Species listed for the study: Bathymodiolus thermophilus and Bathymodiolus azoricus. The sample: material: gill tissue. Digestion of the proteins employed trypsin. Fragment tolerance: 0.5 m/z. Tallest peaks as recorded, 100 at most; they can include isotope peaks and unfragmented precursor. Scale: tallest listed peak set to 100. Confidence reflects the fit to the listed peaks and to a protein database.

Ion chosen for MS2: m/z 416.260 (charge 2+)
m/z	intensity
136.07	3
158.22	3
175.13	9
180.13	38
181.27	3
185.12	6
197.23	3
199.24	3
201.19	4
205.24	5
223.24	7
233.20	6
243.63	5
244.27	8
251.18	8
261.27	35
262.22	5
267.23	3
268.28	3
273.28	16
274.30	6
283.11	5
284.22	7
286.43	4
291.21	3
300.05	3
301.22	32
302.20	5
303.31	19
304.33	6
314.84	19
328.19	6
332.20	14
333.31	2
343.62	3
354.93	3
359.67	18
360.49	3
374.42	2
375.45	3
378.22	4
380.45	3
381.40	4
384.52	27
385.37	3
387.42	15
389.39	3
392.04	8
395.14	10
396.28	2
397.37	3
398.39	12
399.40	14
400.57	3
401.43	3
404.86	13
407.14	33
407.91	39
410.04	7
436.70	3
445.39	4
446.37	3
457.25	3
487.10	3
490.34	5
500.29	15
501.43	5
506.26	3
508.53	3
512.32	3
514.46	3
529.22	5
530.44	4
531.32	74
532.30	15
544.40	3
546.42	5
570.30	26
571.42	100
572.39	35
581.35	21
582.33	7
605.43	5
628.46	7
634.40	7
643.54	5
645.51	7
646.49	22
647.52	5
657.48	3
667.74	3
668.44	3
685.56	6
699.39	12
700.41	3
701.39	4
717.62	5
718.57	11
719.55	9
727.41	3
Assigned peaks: y1+ +R = 175.13; y3+ +LV = 387.42; y4+ +L = 500.29; y5+ +A = 571.42; y6+ +M(ox) = 718.57; b2+ +IM(ox) = 261.27; b3+ +A = 332.20; b4+ +L = 445.39; b6+ +LV = 657.48; a2+ = 233.20; precursor-H2O++ = 407.14; y4+ isotope = 501.43; y5+ isotope = 572.39
Likeliest peptide: IM(ox)ALLVR - 0.99
Modifications: oxidation on M2 | Formula: C37H70N10O9S | Share of listed intensity explained: 28% | Bonds covered: 5 of 6 | Residues whose order the peaks leave open: L5-V6